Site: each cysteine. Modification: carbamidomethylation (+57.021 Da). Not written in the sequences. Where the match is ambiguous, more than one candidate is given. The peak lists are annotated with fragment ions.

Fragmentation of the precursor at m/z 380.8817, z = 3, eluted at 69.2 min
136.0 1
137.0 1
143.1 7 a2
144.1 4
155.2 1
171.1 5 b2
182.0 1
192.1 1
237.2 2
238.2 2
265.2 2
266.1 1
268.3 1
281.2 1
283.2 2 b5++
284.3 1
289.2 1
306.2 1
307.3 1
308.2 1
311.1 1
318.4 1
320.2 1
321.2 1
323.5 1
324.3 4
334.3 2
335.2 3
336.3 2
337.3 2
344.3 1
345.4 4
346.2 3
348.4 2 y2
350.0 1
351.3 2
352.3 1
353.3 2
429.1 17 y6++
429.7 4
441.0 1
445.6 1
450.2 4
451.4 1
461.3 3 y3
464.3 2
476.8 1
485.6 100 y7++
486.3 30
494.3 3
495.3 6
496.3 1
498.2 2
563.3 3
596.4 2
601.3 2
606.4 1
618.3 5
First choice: GLIDR[Label:13C(6)15N(4)]DLYR[Label:13C(6)15N(4)] (0.95)
Calculated mass: 1139.6202 Da
Precursor error: +2.7 ppm
Explained intensity: 52%
Cleavages seen: 5 of 8
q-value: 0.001
Protein match: Desmoplakin (DSP, P15924)
Organism: Homo sapiens
Observed mass: 1139.623 Da
Residues the ladder does not order: G1-L2, D4-R5, Y8-R9

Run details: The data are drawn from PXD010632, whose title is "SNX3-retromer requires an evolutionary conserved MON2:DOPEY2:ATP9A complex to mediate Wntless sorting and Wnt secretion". Sample: Homo sapiens. Recorded for this sample: strain: RPE-1; material: cell lysate; extract: GFP nanotrap immunoprecipitation; silac channels: GFP (light), GFP-SNX3 (medium), GFP-SNX12 (heavy). Digestion enzyme: trypsin. Spectra were recorded on LTQ Orbitrap Velos using CID fragmentation. Fragments were measured at unit resolution, so match them within 0.5 m/z.